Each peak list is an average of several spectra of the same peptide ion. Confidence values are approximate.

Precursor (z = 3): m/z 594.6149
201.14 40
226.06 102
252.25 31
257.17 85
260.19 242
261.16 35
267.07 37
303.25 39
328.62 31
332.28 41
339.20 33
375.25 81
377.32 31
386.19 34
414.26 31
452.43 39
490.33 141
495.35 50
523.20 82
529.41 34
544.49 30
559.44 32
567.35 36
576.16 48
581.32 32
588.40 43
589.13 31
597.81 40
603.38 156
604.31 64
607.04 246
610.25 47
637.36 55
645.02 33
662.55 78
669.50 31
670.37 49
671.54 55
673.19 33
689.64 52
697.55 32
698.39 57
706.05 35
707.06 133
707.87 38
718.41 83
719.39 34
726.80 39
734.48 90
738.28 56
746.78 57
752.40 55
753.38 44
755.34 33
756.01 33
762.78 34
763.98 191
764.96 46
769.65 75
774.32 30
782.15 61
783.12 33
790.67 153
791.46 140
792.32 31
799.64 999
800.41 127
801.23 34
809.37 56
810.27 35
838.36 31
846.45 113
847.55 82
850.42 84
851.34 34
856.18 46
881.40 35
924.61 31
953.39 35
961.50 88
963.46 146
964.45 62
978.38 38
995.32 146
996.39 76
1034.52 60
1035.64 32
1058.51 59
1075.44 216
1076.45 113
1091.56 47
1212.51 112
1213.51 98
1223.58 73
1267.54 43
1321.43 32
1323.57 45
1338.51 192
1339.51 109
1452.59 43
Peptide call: AIANAEHNDGADIDDLK (99%)
Mods: none
Chemical formula: C73H116N22O30
Intensity explained: 41%
Cleavages seen: 12 of 16
Source protein: Large ribosomal subunit protein uL22 (rplV, P61175)
Species: Escherichia coli
Residues whose order the peaks leave open: A1-I2, A5-E6, G10-A11, L16-K17
Identified fragments: 260.19 -> y2, 375.25 -> y3, 490.33 -> y4, 603.38 -> y5, 604.31 -> y5 13C, 607.04 -> y11++, 707.06 -> y13++, 718.41 -> y6, 719.39 -> y6 13C, 763.98 -> y14++, 799.64 -> y15++, 846.45 -> y8, 961.50 -> y9, 1075.44 -> y10, 1076.45 -> y10 13C, 1212.51 -> y11, 1213.51 -> y11 13C

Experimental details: The sample derives from Escherichia coli. How were the ions fragmented? By HCD. Fragment m/z values are accurate only to about 0.5.